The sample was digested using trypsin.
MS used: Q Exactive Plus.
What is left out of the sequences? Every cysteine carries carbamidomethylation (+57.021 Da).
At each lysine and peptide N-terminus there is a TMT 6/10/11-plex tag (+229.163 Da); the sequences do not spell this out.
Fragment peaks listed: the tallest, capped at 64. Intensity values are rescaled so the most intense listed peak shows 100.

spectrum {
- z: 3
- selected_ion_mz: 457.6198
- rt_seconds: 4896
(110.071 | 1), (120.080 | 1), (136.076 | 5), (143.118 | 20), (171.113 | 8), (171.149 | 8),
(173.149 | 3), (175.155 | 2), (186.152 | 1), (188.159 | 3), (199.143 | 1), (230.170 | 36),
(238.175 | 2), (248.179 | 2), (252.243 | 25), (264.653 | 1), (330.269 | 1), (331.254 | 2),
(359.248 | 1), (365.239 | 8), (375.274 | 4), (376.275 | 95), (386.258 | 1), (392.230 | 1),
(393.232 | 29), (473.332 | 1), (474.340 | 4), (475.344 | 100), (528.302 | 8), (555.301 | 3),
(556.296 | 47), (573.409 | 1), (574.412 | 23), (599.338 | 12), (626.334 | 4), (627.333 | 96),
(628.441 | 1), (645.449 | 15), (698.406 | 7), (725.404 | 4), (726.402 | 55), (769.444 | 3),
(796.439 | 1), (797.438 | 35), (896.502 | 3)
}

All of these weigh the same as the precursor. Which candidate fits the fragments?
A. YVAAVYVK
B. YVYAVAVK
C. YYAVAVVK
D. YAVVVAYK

C

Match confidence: near certain
Fragment ions: 376.28: y1 | 475.34: y2 | 238.18: y2++ | 574.41: y3 | 645.45: y4 | 393.23: b1 | 556.30: b2 | 627.33: b3 | 726.40: b4 | 797.44: b5 | 896.50: b6 | 359.25: y1-NH3 | 365.24: a1 | 528.30: a2 | 599.34: a3 | 698.41: a4 | 769.44: a5 | 143.12: int AV-CO | 171.11: int AV | 171.15: int VV-CO | 199.14: int VV | 136.08: imm. Y | 230.17: cleaved tag